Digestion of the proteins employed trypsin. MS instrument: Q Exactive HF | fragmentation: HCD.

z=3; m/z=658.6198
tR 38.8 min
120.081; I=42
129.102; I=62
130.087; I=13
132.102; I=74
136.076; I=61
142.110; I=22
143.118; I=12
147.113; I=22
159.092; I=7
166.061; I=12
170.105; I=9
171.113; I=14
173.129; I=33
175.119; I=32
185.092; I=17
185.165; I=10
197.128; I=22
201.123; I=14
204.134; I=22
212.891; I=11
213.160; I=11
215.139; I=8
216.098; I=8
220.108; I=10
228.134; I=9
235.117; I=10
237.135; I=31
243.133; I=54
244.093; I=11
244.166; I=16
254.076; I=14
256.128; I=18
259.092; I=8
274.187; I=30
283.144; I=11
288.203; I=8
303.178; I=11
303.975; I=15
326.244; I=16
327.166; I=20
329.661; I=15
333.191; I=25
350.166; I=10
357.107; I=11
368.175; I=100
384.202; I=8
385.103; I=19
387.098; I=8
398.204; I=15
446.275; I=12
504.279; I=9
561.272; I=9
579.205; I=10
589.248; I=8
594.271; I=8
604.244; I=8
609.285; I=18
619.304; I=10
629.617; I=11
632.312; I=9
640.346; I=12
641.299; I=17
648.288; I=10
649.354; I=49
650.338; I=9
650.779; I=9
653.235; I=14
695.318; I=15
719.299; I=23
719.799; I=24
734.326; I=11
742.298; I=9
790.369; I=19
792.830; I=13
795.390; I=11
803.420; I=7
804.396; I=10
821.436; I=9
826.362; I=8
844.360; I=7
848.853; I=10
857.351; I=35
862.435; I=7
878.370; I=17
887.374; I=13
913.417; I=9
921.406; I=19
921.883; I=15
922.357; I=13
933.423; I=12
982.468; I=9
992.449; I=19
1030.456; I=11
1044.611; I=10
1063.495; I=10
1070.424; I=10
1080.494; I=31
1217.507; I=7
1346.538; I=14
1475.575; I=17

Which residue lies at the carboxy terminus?
It is leucine or isoleucine (L/I).

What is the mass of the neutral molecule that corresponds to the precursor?
The expression (m/z − 1.00728) × 3 evaluates to 1972.838 Da.

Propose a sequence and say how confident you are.
#1 VMHPETMNTSGHDFEEL | confident, 98%

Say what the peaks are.
b3+ at 368.18; y1+ at 132.10; y2-H2O+ at 243.13; imm. F at 120.08; b15++ at 857.35; b13++ iso1 at 719.80; b13++ at 719.30; b6+ at 695.32; b16++ at 921.88; b14++ at 792.83; b3-H2O+ at 350.17; b7+ at 826.36; b5+ at 594.27

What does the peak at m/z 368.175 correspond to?
m/z 368.175 is due to b3+, that is, the first 3 residues (VMH), charge 1+.

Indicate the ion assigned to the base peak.
m/z 368.175 is due to b3+, that is, the first 3 residues (VMH), charge 1+.

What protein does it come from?
Neuroserpin (SERPINI1, Q99574), residues 394 to 410.

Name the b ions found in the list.
b3, b5, b6, b7, b13, b14, b15 and b16.